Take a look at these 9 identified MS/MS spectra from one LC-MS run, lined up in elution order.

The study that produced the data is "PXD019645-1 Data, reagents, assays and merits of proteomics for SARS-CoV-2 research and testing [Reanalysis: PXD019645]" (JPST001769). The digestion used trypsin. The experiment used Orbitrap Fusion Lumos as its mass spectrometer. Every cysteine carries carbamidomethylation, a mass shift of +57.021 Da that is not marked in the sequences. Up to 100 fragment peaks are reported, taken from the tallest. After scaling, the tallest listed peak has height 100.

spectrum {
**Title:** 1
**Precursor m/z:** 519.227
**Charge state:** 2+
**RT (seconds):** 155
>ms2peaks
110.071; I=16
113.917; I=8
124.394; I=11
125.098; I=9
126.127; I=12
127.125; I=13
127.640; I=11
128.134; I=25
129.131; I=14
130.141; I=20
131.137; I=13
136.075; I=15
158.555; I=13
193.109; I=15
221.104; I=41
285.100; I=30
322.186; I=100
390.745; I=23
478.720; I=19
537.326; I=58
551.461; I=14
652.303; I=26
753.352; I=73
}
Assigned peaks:
322.186 y2 +FR
652.303 y5 +SQD
753.352 y6 +T
285.100 b2 +M(ox)H
221.104 b2-CH4SO
110.071 immonium H
Call: M(ox)HTSQDFR (0.90)

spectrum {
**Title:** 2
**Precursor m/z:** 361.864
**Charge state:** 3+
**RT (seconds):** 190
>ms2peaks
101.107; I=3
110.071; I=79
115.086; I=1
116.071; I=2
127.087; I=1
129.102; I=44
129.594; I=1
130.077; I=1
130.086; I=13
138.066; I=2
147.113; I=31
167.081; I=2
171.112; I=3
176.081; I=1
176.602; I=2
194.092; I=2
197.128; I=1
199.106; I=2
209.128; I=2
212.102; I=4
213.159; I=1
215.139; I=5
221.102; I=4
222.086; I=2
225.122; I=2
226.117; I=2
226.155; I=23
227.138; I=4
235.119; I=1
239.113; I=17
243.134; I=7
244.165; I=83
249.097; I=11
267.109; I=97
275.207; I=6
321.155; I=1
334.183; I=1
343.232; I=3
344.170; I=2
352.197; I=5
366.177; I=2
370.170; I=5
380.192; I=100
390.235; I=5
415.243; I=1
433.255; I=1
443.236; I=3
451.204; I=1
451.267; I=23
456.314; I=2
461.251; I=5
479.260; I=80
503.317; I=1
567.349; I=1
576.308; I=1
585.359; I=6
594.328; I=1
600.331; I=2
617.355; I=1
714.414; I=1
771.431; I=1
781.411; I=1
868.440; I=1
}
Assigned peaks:
147.113 y1 +K
275.207 y2 +K
390.235 y3 +D
503.317 y4 +I
617.355 y5 +N
714.414 y6 +P
771.431 y7 +G
443.236 y8++ +N
199.106 b2 +TP
370.170 b4 +NG
129.102 y1-H2O
130.086 y1-NH3
129.594 y2-NH3++
600.331 y5-NH3
868.440 y8-NH3
171.112 a2
101.107 immonium K
Call: TPNGPNIDKK (0.90)

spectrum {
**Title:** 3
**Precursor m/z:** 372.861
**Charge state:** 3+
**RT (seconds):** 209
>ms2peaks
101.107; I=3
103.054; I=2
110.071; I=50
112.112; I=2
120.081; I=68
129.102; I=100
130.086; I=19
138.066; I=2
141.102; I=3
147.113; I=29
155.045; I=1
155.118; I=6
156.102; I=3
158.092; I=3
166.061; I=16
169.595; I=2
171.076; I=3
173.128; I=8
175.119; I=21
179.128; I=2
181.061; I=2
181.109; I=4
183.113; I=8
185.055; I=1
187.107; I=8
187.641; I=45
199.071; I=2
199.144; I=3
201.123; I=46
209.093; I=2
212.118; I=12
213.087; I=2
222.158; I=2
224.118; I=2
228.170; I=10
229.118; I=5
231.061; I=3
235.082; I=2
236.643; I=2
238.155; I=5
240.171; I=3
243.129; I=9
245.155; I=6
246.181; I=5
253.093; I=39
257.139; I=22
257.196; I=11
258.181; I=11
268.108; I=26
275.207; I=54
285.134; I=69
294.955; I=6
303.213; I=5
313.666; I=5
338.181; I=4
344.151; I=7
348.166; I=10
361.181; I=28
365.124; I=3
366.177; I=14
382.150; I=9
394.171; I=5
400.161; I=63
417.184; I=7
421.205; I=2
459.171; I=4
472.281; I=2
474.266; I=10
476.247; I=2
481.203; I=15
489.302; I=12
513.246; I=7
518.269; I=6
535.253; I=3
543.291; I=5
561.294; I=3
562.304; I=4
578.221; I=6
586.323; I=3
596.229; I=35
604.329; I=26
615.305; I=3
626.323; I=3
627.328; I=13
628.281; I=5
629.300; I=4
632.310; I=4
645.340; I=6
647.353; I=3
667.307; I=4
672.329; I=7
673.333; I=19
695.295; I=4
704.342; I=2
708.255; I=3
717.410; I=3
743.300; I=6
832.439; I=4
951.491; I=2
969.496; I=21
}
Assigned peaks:
147.113 y1 +K
275.207 y2 +K
187.641 y3++ +V
489.302 y4 +D
245.155 y4++
604.329 y5 +D
717.410 y6 +I
832.439 y7 +D
969.496 y8 +H
285.134 b2 +FH
400.161 b3 +D
513.246 b4 +I
743.300 b6 +DD
129.102 y1-H2O
130.086 y1-NH3
257.196 y2-H2O
258.181 y2-NH3
179.128 y3-NH3++
236.643 y4-NH3++
586.323 y5-H2O
951.491 y8-H2O
476.247 y8-H2O++
382.150 b3-H2O
257.139 a2
201.123 int DI-CO
228.170 int VK
229.118 int DI
231.061 int DD
253.093 int HD
366.177 int HDI
459.171 int DIDD
481.203 int HDID
101.107 immonium K
110.071 immonium H
120.081 immonium F
Call: FHDIDDVKK (0.99)

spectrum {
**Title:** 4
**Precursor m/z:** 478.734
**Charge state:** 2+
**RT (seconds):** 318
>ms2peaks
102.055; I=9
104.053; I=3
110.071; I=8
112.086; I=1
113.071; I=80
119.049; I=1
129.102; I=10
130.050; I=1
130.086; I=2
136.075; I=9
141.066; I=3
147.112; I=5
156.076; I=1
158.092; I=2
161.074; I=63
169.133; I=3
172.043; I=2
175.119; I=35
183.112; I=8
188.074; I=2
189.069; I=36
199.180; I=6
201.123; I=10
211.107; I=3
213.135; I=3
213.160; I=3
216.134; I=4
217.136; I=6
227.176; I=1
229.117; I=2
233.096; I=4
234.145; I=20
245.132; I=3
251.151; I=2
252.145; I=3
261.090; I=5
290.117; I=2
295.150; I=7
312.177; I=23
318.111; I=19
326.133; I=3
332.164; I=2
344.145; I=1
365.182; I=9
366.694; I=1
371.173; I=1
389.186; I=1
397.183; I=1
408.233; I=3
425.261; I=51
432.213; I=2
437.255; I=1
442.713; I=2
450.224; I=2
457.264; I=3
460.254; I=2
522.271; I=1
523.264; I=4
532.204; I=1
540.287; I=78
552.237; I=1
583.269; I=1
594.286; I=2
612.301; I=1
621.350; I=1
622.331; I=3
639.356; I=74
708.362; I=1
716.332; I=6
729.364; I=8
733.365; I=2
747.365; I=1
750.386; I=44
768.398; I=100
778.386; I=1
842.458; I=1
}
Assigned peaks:
175.119 y1 +R
312.177 y2 +H
425.261 y3 +I
540.287 y4 +D
639.356 y5 +V
768.398 y6 +E
450.224 y7++ +M
189.069 b2 +GM
318.111 b3 +E
532.204 b5 +VD
158.092 y1-NH3
295.150 y2-NH3
408.233 y3-NH3
523.264 y4-NH3
621.350 y5-H2O
622.331 y5-NH3
750.386 y6-H2O
161.074 a2
290.117 a3
201.123 int EV-CO
211.107 int EV-H2O
229.117 int EV
233.096 int ME-CO
251.151 int IH
261.090 int ME
326.133 int EVD-H2O
344.145 int EVD
102.055 immonium E
104.053 immonium M
110.071 immonium H
112.086 immonium R-NH3
Call: GMEVDIHR (0.99)

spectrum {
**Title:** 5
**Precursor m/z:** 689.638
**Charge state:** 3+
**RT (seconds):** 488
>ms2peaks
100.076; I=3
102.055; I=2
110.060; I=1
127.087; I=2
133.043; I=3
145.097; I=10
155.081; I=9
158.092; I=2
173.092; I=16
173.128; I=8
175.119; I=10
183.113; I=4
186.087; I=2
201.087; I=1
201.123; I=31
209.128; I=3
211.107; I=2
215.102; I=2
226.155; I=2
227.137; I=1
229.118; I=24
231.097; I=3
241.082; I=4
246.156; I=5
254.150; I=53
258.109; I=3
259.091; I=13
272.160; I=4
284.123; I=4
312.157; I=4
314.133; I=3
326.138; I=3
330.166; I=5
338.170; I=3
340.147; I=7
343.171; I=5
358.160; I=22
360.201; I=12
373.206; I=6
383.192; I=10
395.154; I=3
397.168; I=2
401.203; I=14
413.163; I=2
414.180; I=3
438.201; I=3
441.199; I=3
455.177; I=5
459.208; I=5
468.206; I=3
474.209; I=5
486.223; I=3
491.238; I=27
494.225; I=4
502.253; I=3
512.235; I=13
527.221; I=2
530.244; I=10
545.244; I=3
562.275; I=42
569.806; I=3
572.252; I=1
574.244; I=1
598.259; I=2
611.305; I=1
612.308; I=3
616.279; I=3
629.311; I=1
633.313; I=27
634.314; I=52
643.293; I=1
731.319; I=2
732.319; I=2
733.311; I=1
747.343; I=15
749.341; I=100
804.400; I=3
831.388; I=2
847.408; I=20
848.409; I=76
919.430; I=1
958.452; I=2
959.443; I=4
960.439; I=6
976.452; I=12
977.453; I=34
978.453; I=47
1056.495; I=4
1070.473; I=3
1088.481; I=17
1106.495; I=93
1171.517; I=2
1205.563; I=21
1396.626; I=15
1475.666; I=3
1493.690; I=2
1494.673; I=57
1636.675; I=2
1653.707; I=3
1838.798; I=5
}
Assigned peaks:
175.119 y1 +R
804.400 y7
919.430 y8 +D
1056.495 y9 +H
1171.517 y10 +D
1396.626 y12 +PQ
1493.690 y13 +P
747.343 y13++
1653.707 y14 +C
1838.798 y17 +GGA
976.452 y18++ +L
229.118 b2 +DL
158.092 y1-NH3
1475.666 y13-H2O
1636.675 y14-NH3
211.107 b2-H2O
201.123 a2
102.055 immonium E
133.043 immonium C(cam)
Call: DLGGACPPQDHDMQGLAER (0.90)

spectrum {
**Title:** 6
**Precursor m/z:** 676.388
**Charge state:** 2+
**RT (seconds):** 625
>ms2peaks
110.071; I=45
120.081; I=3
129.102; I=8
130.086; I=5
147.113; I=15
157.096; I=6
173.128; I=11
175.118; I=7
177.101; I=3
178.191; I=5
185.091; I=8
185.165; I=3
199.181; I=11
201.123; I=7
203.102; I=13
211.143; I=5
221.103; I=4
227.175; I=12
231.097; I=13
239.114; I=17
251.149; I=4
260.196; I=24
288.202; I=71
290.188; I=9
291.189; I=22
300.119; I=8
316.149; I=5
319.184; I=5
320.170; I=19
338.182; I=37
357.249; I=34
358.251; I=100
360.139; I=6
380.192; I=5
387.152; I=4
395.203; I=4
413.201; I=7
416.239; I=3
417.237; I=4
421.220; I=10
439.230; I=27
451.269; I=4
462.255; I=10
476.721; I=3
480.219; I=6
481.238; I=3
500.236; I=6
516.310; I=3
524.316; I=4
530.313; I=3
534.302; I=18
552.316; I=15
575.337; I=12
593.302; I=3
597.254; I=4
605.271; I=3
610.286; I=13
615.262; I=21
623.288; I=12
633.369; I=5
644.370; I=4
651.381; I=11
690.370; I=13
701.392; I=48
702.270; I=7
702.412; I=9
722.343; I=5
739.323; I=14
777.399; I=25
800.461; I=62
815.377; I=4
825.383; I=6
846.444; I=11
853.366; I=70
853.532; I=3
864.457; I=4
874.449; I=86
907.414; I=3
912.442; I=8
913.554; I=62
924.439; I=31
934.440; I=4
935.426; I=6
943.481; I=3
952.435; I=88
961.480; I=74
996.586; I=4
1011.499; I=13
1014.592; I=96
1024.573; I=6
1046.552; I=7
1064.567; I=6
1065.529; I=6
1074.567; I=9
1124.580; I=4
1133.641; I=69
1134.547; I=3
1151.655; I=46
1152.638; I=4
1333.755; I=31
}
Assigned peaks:
175.118 y1 +R
288.202 y2 +L
516.310 y4 +LD
644.370 y5 +Q
701.392 y6 +G
800.461 y7 +V
913.554 y8 +L
1014.592 y9 +T
1151.655 y10 +H
201.123 b2 +SL
338.182 b3 +H
439.230 b4 +T
552.316 b5 +L
651.381 b6 +V
1064.567 b10
996.586 y9-H2O
1133.641 y10-H2O
320.170 b3-H2O
421.220 b4-H2O
534.302 b5-H2O
633.369 b6-H2O
1046.552 b10-H2O
173.128 a2
524.316 a5
451.269 int HTLV
110.071 immonium H
Call: SLHTLVGQLDLR (0.99)

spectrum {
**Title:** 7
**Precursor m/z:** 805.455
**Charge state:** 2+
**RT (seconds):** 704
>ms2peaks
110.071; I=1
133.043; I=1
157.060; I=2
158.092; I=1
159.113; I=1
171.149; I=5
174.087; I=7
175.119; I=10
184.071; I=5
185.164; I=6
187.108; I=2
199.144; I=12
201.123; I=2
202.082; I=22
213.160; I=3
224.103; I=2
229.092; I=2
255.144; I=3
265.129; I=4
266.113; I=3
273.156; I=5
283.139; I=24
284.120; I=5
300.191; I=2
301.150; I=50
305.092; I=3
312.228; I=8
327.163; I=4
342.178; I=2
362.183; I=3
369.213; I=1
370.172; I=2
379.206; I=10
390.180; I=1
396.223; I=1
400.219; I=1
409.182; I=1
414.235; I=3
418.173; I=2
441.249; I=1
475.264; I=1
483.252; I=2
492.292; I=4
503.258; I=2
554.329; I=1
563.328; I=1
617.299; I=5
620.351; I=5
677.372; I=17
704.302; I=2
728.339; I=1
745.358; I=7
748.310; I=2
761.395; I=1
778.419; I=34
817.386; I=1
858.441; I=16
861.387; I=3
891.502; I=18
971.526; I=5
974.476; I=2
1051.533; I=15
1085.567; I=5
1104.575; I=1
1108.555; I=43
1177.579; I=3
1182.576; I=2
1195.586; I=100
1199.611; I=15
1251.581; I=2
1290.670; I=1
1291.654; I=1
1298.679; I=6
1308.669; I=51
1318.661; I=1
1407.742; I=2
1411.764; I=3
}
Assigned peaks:
175.119 y1 +R
503.258 y4 +AQE
617.299 y5 +N
745.358 y6 +Q
858.441 y7 +L
971.526 y8 +I
1085.567 y9 +N
1199.611 y10 +N
1298.679 y11 +V
1411.764 y12 +L
199.144 b2 +VV
312.228 b3 +L
158.092 y1-NH3
1182.576 y10-NH3
171.149 a2
Call: VVLVNNILQNAQER (0.99)
Another precursor seems to contribute: NSVISGCITGGAIGFR (2+, m/z 804.91): b2 202.082, b3 301.150, y3 379.206, b4 414.235, y4 492.292, y5 563.328, y6 620.351, y7 677.372, y8 778.419, y9 891.502, y10 1051.533, y11 1108.555, y12 1195.586, y13 1308.669, y14 1407.742

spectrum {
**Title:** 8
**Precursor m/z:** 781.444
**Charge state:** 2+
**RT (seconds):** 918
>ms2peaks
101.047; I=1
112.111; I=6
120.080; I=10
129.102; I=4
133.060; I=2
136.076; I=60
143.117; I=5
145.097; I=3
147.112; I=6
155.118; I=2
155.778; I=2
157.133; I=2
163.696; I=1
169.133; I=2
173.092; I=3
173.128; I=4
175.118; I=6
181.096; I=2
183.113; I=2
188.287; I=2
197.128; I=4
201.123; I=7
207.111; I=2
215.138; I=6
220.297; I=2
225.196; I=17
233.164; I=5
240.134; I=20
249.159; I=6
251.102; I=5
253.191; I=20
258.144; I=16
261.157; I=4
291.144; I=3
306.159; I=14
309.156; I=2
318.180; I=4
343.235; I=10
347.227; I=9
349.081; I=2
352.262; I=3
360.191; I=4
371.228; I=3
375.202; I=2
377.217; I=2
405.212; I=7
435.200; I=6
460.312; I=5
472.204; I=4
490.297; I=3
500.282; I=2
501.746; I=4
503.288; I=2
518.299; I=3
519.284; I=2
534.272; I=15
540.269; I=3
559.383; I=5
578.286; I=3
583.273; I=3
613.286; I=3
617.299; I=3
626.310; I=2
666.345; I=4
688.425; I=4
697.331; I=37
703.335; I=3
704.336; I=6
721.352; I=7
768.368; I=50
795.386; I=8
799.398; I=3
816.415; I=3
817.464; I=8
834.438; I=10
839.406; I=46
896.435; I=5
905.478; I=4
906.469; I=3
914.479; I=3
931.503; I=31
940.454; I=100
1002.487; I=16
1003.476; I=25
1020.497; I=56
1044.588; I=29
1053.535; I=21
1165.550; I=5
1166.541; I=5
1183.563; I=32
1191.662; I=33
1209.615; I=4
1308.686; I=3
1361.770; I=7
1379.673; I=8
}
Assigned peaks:
147.112 y1 +K
347.227 y3 +SL
460.312 y4 +L
559.383 y5 +V
688.425 y6 +E
817.464 y7 +E
931.503 y8 +N
1044.588 y9 +L
1191.662 y10 +F
1361.770 y12 +GL
201.123 b2 +LS
258.144 b3 +G
371.228 b4 +L
518.299 b5 +F
129.102 y1-H2O
914.479 y8-NH3
183.113 b2-H2O
240.134 b3-H2O
500.282 b5-H2O
173.128 a2
343.235 a4
318.180 int GLF
375.202 int FLN
405.212 int SGLF
472.204 int NEEV
120.080 immonium F
Call: LSGLFLNEEVLSLK (0.99)

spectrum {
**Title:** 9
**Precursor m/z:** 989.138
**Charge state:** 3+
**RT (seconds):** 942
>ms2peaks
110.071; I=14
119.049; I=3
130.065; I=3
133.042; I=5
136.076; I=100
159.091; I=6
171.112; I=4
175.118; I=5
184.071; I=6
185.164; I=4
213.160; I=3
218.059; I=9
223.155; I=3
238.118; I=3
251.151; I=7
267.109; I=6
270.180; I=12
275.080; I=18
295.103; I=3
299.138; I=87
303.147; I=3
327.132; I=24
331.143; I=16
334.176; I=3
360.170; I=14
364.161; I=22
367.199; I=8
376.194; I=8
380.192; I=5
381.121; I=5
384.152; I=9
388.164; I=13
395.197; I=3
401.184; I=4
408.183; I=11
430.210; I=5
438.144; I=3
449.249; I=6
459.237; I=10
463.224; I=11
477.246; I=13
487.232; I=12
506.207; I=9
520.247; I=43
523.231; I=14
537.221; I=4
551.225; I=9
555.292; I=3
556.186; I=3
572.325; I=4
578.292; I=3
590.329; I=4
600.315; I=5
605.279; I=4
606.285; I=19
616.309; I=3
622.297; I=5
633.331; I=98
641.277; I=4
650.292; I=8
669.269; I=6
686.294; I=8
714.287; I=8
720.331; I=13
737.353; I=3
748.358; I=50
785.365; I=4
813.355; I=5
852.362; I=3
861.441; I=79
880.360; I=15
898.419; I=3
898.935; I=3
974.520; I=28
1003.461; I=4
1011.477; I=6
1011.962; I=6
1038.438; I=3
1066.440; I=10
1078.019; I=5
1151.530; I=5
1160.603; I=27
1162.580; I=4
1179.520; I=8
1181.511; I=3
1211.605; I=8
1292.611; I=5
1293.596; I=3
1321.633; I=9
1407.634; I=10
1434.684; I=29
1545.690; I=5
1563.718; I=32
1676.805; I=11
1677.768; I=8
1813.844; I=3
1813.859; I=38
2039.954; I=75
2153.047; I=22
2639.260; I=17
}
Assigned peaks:
175.118 y1 +R
376.194 y4 +GSG
463.224 y5 +S
520.247 y6 +G
633.331 y7 +L
748.358 y8 +D
861.441 y9 +L
974.520 y10 +I
1160.603 y11 +W
1434.684 y13 +NC
1563.718 y14 +E
1676.805 y15 +L
1813.859 y16 +H
2039.954 y18 +PE
2153.047 y19 +I
1211.605 y22++ +GLV
2639.260 y24 +GC
327.132 b2 +YY
384.152 b3 +G
714.287 b6 +CGL
813.355 b7 +V
616.309 y7-NH3
1545.690 y14-H2O
898.419 y16-H2O++
1011.477 y18-H2O++
1011.962 y18-NH3++
299.138 a2
686.294 a6
785.365 a7
171.112 int GL
185.164 int LV-CO
213.160 int LV
218.059 int GC
223.155 int HL-CO
251.151 int HL
267.109 int EH
270.180 int GLV
275.080 int NC
331.143 int CGL
364.161 int PEH
380.192 int EHL
381.121 int YGC
388.164 int GCGL
430.210 int CGLV
438.144 int YGCG
477.246 int IPEH
606.285 int PEHLE
720.331 int PEHLEN
110.071 immonium H
133.042 immonium C(cam)
136.076 immonium Y
159.091 immonium W
Call: YYGCGLVIPEHLENCWILDLGSGSGR (0.99)